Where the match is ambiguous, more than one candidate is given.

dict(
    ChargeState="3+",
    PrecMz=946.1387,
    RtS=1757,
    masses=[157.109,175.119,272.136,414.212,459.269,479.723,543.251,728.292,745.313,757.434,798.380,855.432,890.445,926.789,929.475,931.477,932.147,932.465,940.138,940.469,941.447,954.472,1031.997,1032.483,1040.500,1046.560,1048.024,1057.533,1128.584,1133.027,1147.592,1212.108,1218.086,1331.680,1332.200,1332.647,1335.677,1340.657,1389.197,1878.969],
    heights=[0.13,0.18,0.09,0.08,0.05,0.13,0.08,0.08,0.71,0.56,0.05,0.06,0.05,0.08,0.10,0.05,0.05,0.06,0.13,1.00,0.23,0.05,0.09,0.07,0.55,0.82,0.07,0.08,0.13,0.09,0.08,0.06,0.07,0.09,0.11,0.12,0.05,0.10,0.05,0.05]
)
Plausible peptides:
1) RQEESDGRPLQGNQLAQGDANLGINR	almost certain, 99%
Molecular formula: C114H190N42O43
Calculated monoisotopic mass: 2835.3972 Da
Cleavages seen: 14 of 25
Neutral mass: 2835.394 Da
Order not shown by the fragments: Q2-E3, S5-D6, G7-R8, P9-Q14, G18-D19, A20-N21, I24-N25
Peaks accounted for: 175.12: y1; 459.27: y4; 757.43: y7; 929.48: y9; 1057.53: y10; 1128.58: y11; 1878.97: y18; 1046.56: y20²⁺; 1147.59: y22²⁺; 1212.11: y23²⁺; 1340.66: y25²⁺; 414.21: b3; 543.25: b4; 745.31: b6; 479.72: b8²⁺; 798.38: b14²⁺; 890.45: b16²⁺; 954.47: b17²⁺; 1040.50: b19²⁺; 1133.03: b21²⁺; 1218.09: b23²⁺; 157.11: y1-H2O; 272.14: y2-NH3; 855.43: y8-NH3; 931.48: y18-NH3²⁺; 728.29: b6-NH3; 1032.00: b19-NH3²⁺; 940.14: precursor-H2O³⁺; 940.47: precursor-NH3³⁺

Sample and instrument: Digested with trypsin. Spectra were acquired by HCD fragmentation.